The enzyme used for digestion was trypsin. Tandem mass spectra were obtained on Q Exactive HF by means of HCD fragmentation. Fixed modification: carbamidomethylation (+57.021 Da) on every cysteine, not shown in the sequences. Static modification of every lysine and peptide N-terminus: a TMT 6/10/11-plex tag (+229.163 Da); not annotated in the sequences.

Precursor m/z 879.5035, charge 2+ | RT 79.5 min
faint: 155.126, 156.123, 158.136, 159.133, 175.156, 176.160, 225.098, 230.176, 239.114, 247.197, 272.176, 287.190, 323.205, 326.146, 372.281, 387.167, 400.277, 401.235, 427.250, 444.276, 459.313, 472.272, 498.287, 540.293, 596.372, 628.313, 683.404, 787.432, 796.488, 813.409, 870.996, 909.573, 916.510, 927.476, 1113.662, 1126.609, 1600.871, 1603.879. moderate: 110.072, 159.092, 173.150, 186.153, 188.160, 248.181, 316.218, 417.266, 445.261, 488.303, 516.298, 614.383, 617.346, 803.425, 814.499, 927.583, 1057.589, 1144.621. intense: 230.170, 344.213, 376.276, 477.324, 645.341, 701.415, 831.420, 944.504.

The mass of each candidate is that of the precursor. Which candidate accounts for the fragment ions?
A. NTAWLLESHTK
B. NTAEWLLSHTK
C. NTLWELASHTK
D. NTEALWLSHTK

B, that is, NTAEWLLSHTK. How many b and y ions match? 10 for A, 15 for B, 8 for C and 12 for D.

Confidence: 99%
Fragment matches:
110.072	Imm-H
159.092	Imm-W
225.098	internal SH
230.170	intact tag
239.114	internal HT
316.218	a1
326.146	internal SHT
344.213	b1
376.276	y1
387.167	internal AEW
417.266	a2
427.250	b2-H2O
445.261	b2
459.313	y2-H2O
477.324	y2
488.303	a3
498.287	b3-H2O
516.298	b3
596.372	y3-H2O
614.383	y3
617.346	a4
628.313	b4-NH3
645.341	b4
683.404	y4-H2O
701.415	y4
796.488	y5-H2O
803.425	a5
813.409	b5-H2O
814.499	y5
831.420	b5
870.996	precursor-NH3++
909.573	y6-H2O
916.510	a6
927.476	b6-NH3
927.583	y6
944.504	b6
1057.589	b7
1113.662	y7
1126.609	b8-H2O
1144.621	b8